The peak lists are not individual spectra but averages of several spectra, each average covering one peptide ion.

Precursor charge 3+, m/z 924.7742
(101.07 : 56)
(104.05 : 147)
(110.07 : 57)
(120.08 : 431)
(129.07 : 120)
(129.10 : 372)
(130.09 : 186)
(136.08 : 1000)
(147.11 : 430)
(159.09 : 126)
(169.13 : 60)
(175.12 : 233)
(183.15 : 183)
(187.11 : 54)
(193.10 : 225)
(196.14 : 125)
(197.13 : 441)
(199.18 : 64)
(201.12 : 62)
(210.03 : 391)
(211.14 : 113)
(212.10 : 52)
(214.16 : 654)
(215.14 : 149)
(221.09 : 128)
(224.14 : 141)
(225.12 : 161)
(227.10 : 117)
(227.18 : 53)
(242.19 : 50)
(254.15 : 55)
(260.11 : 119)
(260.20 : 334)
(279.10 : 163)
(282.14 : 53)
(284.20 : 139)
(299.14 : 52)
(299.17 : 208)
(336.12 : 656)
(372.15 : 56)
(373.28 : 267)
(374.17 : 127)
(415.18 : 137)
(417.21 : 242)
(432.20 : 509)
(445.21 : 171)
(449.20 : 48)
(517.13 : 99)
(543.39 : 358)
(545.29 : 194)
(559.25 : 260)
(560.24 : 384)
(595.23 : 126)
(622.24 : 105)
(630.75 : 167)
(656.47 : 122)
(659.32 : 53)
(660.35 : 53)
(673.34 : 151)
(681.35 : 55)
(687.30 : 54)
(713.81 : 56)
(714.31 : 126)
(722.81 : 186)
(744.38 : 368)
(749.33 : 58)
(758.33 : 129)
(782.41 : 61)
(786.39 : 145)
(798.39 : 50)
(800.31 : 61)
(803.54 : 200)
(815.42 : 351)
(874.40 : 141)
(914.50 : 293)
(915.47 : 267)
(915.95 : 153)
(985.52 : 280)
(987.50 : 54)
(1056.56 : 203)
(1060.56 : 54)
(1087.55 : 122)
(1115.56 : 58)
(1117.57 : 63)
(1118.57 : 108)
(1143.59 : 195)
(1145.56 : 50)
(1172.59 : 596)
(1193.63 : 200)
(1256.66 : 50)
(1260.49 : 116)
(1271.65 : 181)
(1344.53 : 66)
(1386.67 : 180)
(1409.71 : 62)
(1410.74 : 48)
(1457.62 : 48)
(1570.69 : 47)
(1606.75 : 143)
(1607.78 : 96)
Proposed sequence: QFHEAN[Deamidated]N[Deamidated]MTDALAALSAAVAAQLPC[Carbamidomethyl]R, 0.90
Modified residues: deamidation on N6, deamidation on N7 and carbamidomethylation on C25; Elemental formula: C117H186N34O40S2; Explained intensity: 22%; Cleavages seen: 10 of 25; Protein: Aminopeptidase N (pepN, P04825); Position in protein: 703-728; Protein's organism: Escherichia coli; Stretches of unproven order: Q1-L15, P24-C25
Labelled peaks: y3 (432.20); immonium F (120.08); y6 (744.38); y7 (815.42); y8 (914.50); y9 (985.52); y1 (175.12); y10 (1056.56); y11 (1143.59); y4 (545.29); precursor++ (1386.67); y5 (673.34); immonium M (104.05); y3-NH3 (415.18); b11-H2O++ (622.24); immonium H (110.07); a1 (101.07); y7-NH3 (798.39)

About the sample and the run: The sample was prepared from Escherichia coli. Fragmentation was done with HCD.